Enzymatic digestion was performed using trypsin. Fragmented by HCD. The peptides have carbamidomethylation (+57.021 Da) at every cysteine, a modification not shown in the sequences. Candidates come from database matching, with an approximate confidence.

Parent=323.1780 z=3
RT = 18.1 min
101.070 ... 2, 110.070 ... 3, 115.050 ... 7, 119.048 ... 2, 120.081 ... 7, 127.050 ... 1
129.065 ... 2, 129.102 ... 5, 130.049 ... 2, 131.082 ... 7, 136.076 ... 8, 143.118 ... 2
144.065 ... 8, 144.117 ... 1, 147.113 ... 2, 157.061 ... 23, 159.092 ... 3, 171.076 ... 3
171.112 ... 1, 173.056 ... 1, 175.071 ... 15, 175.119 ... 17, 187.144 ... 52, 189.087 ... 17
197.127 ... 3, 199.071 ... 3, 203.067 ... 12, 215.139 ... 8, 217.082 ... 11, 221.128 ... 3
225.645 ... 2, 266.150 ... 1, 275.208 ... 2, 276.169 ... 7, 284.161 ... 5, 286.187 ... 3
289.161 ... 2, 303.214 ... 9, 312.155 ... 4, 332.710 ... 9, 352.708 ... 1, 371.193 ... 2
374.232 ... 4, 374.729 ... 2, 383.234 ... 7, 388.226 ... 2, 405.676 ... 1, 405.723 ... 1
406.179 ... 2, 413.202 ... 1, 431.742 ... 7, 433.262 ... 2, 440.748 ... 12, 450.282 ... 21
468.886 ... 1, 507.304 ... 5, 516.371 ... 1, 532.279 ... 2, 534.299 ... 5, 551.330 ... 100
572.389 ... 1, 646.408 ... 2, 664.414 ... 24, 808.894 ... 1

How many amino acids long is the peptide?
It contains 8 residues.

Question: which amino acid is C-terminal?
It is arginine (R).

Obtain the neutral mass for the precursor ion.
966.512 Da. Working: subtract the proton mass 1.00728 from the m/z, then multiply by 3.

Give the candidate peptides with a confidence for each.
1. SDTITFKR (very high)

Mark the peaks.
175.119 [y1], 303.214 [y2], 450.282 [y3], 225.645 [y3++], 551.330 [y4], 276.169 [y4++], 664.414 [y5], 332.710 [y5++], 383.234 [y6++], 440.748 [y7++], 203.067 [b2], 286.187 [y2-NH3], 534.299 [y4-NH3], 646.408 [y5-H2O], 374.232 [y6-H2O++], 431.742 [y7-H2O++], 175.071 [a2], 187.144 [internal TI-CO], 189.087 [internal DT-CO], 197.127 [internal TI-H2O], 199.071 [internal DT-H2O], 215.139 [internal TI], 217.082 [internal DT], 120.081 [immonium F]